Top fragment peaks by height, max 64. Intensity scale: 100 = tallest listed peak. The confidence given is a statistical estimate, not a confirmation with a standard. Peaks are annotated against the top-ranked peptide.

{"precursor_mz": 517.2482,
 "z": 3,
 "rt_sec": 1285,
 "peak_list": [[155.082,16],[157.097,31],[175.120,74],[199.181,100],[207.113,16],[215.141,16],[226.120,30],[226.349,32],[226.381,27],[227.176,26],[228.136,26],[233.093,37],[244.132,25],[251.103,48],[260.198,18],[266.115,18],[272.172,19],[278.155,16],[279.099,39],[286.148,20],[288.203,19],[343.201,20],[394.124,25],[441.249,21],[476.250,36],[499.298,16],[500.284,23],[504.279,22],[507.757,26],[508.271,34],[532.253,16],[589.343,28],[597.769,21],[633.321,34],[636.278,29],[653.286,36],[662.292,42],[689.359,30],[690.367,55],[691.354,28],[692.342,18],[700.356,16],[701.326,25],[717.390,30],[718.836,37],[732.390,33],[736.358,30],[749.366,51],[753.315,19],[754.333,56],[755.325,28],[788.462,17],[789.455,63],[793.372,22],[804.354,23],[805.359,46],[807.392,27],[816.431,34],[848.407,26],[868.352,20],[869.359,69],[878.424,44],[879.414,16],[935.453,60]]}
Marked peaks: 199.181 (a2); 662.292 (y11++); 718.836 (y12++); 653.286 (y11-H2O++); 227.176 (b2); 597.769 (y10++); 260.198 (y2); 532.253 (y9++)
Peptide: LLEMDGHNQDHLK [probable, 90%]
Modified residues: none | Formula: C65H104N20O22S | Error: -8.2 ppm | Intensity explained: 15% | Bond coverage: 5 of 12 | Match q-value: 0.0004 | From protein: Kinase suppressor of Ras 1 (KSR1, Q8IVT5) | Precursor neutral mass: 1548.723 Da | Order not shown by the fragments: D5-H11, L12-K13

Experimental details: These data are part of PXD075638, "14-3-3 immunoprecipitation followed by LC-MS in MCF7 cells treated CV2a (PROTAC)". Organism of origin: Homo sapiens. Recorded for this sample: strain: MCF7; material: cells; extract: pan-14-3-3 immunoprecipitation. The digestion used trypsin. The peptide ions were fragmented by HCD; the mass spectrometer was Orbitrap Exploris 480.